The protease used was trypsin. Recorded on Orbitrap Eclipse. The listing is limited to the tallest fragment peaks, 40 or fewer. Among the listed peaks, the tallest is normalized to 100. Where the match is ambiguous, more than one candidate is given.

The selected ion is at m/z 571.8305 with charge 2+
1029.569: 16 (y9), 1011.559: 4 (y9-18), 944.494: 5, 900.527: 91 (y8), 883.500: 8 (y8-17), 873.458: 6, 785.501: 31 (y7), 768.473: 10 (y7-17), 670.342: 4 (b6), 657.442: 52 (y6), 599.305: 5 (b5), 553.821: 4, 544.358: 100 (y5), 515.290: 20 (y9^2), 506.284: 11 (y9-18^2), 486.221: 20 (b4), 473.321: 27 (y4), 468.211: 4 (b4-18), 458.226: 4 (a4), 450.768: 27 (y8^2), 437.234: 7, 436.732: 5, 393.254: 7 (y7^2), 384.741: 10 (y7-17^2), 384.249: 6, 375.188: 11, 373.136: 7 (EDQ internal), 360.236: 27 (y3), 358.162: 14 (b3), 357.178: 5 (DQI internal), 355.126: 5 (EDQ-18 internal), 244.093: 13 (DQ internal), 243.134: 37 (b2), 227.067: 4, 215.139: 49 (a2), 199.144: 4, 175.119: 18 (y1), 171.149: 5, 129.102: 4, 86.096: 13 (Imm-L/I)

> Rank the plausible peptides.
LEDQIALGKR
P(correct): 0.99

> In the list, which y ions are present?
y1, y3, y4, y5, y6, y7, y8 and y9.